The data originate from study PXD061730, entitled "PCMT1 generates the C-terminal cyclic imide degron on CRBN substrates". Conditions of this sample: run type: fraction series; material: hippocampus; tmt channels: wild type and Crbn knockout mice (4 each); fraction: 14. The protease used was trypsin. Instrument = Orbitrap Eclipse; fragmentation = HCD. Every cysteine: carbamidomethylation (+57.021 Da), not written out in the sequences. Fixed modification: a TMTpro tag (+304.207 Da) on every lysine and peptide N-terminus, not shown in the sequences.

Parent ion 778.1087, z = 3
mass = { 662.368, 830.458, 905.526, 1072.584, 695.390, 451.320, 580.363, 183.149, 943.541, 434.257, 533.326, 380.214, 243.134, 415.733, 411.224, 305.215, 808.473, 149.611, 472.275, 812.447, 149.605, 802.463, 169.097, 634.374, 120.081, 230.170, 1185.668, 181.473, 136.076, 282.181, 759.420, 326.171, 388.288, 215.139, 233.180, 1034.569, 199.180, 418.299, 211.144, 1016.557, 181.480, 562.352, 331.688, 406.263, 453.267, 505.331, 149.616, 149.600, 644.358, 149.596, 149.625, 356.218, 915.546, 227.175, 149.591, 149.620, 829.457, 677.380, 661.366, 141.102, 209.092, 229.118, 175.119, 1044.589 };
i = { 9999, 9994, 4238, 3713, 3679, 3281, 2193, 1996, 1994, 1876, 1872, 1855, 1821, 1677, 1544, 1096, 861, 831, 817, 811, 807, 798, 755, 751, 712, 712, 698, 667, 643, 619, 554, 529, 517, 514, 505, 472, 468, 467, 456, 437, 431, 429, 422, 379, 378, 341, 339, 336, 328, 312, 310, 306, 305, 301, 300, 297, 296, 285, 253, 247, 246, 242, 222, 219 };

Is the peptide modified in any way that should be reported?
Yes, namely deamidation on Q14.

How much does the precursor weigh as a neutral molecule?
Taking the proton mass 1.00728 off the m/z and then multiplying by 3 gives 2331.304 Da.

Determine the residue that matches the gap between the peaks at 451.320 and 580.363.
The residue matching the gap of 129.043 is glutamine (Q) with deamidation, residue mass 129.043.

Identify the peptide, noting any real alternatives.
EVEPALELLEPIDQ(deam)K - firm, 99%

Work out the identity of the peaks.
int(PA-CO) (141.102), int(PA) (169.097), int(PI-CO) (183.149), int(LL-CO) (199.180), int(PI) (211.144), int(LE-CO) (215.139), int(LL) (227.175), int(VE) (229.118), int(LE) (243.134), int(PAL) (282.181), intact tag (305.215), int(VEP) (326.171), int(LEL) (356.218), a1 (406.263), int(EPAL) (411.224), b1 (434.257), y1 (451.320), y5^2 (453.267), a2 (505.331), b2 (533.326), y2-H2O (562.352), y2 (580.363), a3 (634.374), b3-H2O (644.358), b3 (662.368), y3-H2O (677.380), y3 (695.390), b4 (759.420), a5 (802.463), y4 (808.473), b5-H2O (812.447), b5 (830.458), y5 (905.526), a6 (915.546), b6 (943.541), y6-H2O (1016.557), y6 (1034.569), a7 (1044.589), b7 (1072.584), b8 (1185.668)

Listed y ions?
y1, y2, y3, y4, y5 and y6.